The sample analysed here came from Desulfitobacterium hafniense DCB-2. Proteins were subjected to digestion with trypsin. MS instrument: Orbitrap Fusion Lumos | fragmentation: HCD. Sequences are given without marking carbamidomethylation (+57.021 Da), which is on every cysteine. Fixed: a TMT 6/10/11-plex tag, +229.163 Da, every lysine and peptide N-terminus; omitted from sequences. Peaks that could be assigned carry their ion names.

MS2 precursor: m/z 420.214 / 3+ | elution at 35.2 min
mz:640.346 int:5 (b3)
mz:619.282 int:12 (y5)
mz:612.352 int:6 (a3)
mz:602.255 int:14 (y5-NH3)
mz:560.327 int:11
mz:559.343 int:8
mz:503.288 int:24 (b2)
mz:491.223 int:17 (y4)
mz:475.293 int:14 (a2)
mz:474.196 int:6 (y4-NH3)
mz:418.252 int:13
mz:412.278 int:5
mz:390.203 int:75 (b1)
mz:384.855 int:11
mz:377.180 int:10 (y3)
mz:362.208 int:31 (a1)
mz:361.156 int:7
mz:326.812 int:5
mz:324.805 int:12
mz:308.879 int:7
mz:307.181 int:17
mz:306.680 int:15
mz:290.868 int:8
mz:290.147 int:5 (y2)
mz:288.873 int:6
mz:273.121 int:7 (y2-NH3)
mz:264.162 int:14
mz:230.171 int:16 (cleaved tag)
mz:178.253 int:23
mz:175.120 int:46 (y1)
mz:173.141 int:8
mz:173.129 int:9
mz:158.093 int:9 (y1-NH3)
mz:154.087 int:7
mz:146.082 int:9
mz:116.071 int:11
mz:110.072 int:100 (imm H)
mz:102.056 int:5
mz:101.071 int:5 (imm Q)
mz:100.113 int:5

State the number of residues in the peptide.
Peptide length = 8 residues.

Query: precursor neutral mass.
That works out to 1257.620 Da: (m/z − 1.00728) × 3.

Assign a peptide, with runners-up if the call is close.
CIHQNSDR - confident, 99%

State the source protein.
PAS modulated sigma54 specific transcriptional regulator, Fis family (Dhaf_1727, B8FPV9), residues 192 to 199.

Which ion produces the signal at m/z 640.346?
It is b3 at m/z 640.346: the first 3 residues (CIH), charge 1+.

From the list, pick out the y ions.
y1, y2, y3, y4 and y5.

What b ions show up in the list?
b1, b2 and b3.